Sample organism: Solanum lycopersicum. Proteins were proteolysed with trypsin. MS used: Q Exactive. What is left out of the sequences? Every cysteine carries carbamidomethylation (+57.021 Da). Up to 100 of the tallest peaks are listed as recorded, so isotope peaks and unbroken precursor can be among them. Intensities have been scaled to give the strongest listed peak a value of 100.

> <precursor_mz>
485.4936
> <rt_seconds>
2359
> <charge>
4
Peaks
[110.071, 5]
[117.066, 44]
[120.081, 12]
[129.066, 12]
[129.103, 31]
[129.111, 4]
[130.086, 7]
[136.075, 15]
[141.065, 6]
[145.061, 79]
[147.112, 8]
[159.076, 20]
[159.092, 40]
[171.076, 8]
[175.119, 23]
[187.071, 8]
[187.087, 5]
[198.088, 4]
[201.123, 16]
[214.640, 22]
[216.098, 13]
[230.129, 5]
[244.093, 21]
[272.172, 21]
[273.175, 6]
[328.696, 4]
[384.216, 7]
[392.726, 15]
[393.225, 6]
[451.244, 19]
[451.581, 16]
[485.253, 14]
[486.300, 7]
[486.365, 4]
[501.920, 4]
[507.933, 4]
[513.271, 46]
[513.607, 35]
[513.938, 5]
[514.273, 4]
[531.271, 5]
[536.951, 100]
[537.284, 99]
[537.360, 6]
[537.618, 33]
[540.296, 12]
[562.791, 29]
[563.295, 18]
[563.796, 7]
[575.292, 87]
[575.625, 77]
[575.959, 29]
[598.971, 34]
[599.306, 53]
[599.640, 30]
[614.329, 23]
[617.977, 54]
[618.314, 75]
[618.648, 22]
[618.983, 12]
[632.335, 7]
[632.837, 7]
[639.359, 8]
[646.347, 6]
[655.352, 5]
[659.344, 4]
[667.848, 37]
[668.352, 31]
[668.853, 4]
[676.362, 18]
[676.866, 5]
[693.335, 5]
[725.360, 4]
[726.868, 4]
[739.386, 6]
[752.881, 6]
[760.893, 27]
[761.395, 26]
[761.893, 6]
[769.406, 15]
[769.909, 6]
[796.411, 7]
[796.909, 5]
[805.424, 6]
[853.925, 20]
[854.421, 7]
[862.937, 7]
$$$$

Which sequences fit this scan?
SGADAWARPNEQVERPR 0.99

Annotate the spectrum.
y1 at 175.119, y2 at 272.172, y3++ at 214.640, y5++ at 328.696, y6++ at 392.726, y9++ at 562.791, y11++ at 676.362, y11+++ at 451.244, y12++ at 769.406, y12+++ at 513.271, y13+++ at 536.951, y14+++ at 575.292, y15+++ at 598.971, y16+++ at 617.977, b2 at 145.061, b3 at 216.098, y5-NH3 at 639.359, y6-NH3++ at 384.216, y10-NH3++ at 632.335, y11-NH3++ at 667.848, y12-NH3++ at 760.893, y13-NH3++ at 796.411, y14-NH3++ at 853.925, b3-H2O at 198.088, a2 at 117.066, internal GA at 129.066, internal AD-CO at 159.076, internal AD at 187.071, internal NE at 244.093, imm. W at 159.092, y2 M+1 at 273.175, y6++ M+1 at 393.225, y11+++ M+1 at 451.581, y12+++ M+1 at 513.607, y12+++ M+2 at 513.938, y12+++ M+3 at 514.273, y13+++ M+1 at 537.284, y13+++ M+2 at 537.618, y9++ M+1 at 563.295, y9++ M+2 at 563.796, y14+++ M+1 at 575.625, y14+++ M+2 at 575.959, y15+++ M+1 at 599.306, y15+++ M+2 at 599.640, y16+++ M+1 at 618.314, y16+++ M+2 at 618.648, y16+++ M+3 at 618.983, y10-NH3++ M+1 at 632.837, y11-NH3++ M+1 at 668.352, y11-NH3++ M+2 at 668.853, y11++ M+1 at 676.866, y12-NH3++ M+1 at 761.395, y12-NH3++ M+2 at 761.893, y12++ M+1 at 769.909, y13-NH3++ M+1 at 796.909, y14-NH3++ M+1 at 854.421

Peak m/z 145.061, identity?
For m/z 145.061, the assignment is b2: the first 2 residues (SG), charge 1+.

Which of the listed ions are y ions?
y1, y2, y3, y5, y6, y9, y11, y12, y13, y14, y15 and y16.

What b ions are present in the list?
b2 and b3.